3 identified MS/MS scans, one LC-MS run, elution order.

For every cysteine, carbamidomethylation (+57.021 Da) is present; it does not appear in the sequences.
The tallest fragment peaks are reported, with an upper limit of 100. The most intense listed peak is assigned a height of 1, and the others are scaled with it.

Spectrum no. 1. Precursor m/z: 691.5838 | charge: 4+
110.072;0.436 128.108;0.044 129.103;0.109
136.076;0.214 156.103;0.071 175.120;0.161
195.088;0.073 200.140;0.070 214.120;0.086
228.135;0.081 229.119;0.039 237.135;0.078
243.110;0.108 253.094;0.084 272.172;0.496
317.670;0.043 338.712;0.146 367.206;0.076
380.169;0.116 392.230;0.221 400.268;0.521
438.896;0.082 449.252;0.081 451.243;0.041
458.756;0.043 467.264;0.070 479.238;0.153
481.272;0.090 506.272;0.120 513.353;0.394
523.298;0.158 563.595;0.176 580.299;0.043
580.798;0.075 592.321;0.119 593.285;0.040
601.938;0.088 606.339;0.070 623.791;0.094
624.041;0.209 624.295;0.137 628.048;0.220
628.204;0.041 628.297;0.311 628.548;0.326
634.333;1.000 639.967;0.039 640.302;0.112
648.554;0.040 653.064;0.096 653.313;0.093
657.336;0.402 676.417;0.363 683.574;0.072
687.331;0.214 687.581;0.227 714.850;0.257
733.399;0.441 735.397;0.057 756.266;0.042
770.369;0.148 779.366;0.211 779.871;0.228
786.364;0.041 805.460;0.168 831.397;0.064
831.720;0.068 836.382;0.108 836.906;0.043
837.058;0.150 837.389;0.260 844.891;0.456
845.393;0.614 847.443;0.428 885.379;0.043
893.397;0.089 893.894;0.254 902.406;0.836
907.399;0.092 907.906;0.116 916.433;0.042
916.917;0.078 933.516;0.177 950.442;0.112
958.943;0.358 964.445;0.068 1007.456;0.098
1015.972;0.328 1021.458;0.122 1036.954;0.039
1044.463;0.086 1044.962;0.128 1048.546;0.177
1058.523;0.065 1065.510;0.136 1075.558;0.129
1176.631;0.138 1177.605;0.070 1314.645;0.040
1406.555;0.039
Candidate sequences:
  (+42.01)-LVHGGQVNLDMEDHQDQEYIKPR (confidence 0.99)
Calculated mass: 2762.3082 Da; From protein: UBX domain-containing protein 2B (UBXN2B, Q14CS0); Species: Homo sapiens
Peak labels: Imm-H (110.072), a1 (128.108), Imm-Y (136.076), b1 (156.103), y1 (175.120), internal HG (195.088), internal QV-CO (200.140), internal VN (214.120), internal QV (228.135), internal LD (229.119), internal VH (237.135), internal GGQ (243.110), internal DH (253.094), y2 (272.172), b6²⁺ (317.670), y5²⁺ (338.712), b7²⁺ (367.206), internal HGGQ (380.169), b3 (392.230), y3 (400.268), b4 (449.252), y7²⁺ (467.264), b5 (506.272), y4 (513.353), y13³⁺ (563.595), y9-NH3²⁺ (580.299), y14³⁺ (601.938), a6 (606.339), y21⁴⁺ (628.048), y21⁴⁺ 13C (628.297), y21⁴⁺ 13C2 (628.548), b6 (634.333), y10²⁺ (657.336), y5 (676.417), precursor-NH3⁴⁺ (687.331), precursor-NH3⁴⁺ 13C (687.581), y11²⁺ (714.850), b7 (733.399), y12-H2O²⁺ (770.369), y12²⁺ (779.366), y12²⁺ 13C (779.871), y6 (805.460), b21³⁺ (831.397), y13-NH3²⁺ (836.382), y21³⁺ (837.058), y21³⁺ 13C (837.389), y13²⁺ (844.891), y13²⁺ 13C (845.393), b8 (847.443), y14-H2O²⁺ (893.397), y14-NH3²⁺ (893.894), y14²⁺ (902.406), b16-NH3²⁺ (907.399), b16-NH3²⁺ 13C (907.906), y7 (933.516), y15-NH3²⁺ (950.442), y15²⁺ (958.943), y16-NH3²⁺ (1007.456), y16²⁺ (1015.972), b18²⁺ (1044.463), b18²⁺ 13C (1044.962), y8 (1048.546), b10-NH3 (1058.523), y17²⁺ (1065.510), b10 (1075.558)

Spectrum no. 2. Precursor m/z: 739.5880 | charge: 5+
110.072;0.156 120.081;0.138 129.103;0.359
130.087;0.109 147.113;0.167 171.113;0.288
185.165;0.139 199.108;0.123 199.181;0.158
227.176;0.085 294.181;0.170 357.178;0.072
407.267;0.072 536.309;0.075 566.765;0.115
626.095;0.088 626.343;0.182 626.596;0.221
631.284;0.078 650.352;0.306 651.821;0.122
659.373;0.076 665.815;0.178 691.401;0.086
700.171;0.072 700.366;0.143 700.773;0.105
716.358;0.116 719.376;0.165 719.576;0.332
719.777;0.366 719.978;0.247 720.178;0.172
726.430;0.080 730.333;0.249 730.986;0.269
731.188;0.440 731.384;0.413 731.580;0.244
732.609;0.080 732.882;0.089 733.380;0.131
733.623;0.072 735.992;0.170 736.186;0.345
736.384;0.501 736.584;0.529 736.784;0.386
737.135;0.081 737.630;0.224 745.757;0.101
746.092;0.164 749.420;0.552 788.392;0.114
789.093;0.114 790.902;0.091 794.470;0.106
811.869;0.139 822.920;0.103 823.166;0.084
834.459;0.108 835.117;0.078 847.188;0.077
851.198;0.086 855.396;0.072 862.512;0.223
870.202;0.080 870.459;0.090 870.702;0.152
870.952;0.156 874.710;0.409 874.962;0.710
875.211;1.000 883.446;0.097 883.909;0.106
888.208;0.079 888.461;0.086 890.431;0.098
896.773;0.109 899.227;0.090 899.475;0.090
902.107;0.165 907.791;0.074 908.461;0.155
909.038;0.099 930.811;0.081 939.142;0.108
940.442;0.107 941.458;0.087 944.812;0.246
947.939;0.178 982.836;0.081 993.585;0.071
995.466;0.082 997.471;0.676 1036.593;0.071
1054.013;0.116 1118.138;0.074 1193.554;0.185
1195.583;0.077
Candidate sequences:
  TPPQRFYSSEHEYSGLNIVRPSTGKIVNELFK (confidence 0.99)
Calculated mass: 3692.8951 Da; From protein: UBX domain-containing protein 2B (UBXN2B, Q14CS0); Species: Homo sapiens
Peak labels: Imm-H (110.072), Imm-F (120.081), y1-H2O (129.103), y1-NH3 (130.087), y1 (147.113), a2 (171.113), b2 (199.108), y2 (294.181), internal NEL (357.178), y3 (407.267), y4 (536.309), internal PPQRF (626.343), y5 (650.352), b11²⁺ (665.815), y19³⁺ (691.401), y31⁵⁺ (719.376), y31⁵⁺ 13C (719.576), y31⁵⁺ 13C2 (719.777), y31⁵⁺ 13C3 (719.978), b12²⁺ (730.333), precursor-H2O⁵⁺ (735.992), precursor-NH3⁵⁺ (736.186), precursor-NH3⁵⁺ 13C (736.384), precursor-NH3⁵⁺ 13C2 (736.584), precursor-NH3⁵⁺ 13C3 (736.784), y20³⁺ (745.757), y20³⁺ 13C (746.092), y6 (749.420), y14²⁺ (794.470), b13²⁺ (811.869), y22³⁺ (834.459), b14²⁺ (855.396), y7 (862.512), b15²⁺ (883.909), b24³⁺ (902.107), b16²⁺ (940.442), b25³⁺ (944.812), b17²⁺ (997.471), y19²⁺ (1036.593), b18²⁺ (1054.013), y20²⁺ (1118.138), b10 (1193.554)

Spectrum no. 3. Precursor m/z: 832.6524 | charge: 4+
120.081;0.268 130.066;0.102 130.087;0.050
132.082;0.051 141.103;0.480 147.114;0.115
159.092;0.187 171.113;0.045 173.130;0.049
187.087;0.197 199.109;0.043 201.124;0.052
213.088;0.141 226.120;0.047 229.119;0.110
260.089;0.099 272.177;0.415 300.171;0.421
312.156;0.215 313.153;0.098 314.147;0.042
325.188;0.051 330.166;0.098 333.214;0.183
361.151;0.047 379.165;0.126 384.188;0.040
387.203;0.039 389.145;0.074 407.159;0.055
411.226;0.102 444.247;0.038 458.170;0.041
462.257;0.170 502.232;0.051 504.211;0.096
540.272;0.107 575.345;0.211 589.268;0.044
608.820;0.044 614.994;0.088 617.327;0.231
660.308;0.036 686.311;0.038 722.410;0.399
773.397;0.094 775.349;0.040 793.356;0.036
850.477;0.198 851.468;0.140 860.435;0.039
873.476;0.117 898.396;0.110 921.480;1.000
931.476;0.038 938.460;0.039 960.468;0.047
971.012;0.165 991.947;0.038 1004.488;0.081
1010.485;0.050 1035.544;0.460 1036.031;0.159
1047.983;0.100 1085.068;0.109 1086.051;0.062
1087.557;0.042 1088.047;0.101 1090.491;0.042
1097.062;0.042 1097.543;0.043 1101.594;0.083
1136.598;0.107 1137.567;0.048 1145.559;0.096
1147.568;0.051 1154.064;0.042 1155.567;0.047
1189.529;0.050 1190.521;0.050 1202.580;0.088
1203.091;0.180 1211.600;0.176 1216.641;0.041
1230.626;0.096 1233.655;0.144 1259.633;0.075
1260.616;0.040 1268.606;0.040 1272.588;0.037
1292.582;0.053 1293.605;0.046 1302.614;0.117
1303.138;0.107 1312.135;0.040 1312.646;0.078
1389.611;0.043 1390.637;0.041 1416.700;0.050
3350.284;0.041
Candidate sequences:
  LWSN(+0.98)GFSLDDGELRPYNEPTNAQFLESVK (confidence 0.99)
Calculated mass: 3326.5732 Da; From protein: UBX domain-containing protein 2B (UBXN2B, Q14CS0); Species: Homo sapiens
Peak labels: Imm-F (120.081), y1-NH3 (130.087), y1 (147.114), Imm-W (159.092), internal PT-CO (171.113), internal SL-CO (173.130), internal PT (199.109), internal SL (201.124), internal LD (229.119), internal SN(+0.98)G (260.089), a2 (272.177), b2 (300.171), internal LES-H2O (312.156), internal PTN (313.153), internal NAQ (314.147), internal LES (330.166), y3 (333.214), internal PTNA (384.188), b3 (387.203), internal WSN(+0.98) (389.145), internal YNE (407.159), y4-H2O (444.247), y4 (462.257), b4 (502.232), internal PYNE (504.211), y5 (575.345), y11-NH3²⁺ (608.820), y11²⁺ (617.327), y6 (722.410), b7-H2O (775.349), b7 (793.356), y7 (850.477), y16-NH3²⁺ (938.460), y9 (1035.544), b18²⁺ (1047.983), y19-H2O²⁺ (1087.557), y19-NH3²⁺ (1088.047), y10 (1136.598), y20-NH3²⁺ (1145.559), y20²⁺ (1154.064), y21-H2O²⁺ (1202.580), y21-H2O²⁺ 13C (1203.091), y21²⁺ (1211.600), y11-NH3 (1216.641), y11 (1233.655), y22-NH3²⁺ (1259.633), y23-H2O²⁺ (1302.614), y23-NH3²⁺ (1303.138)

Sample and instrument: Species: Homo sapiens. Protein digestion was performed with trypsin. The spectra were recorded with HCD fragmentation.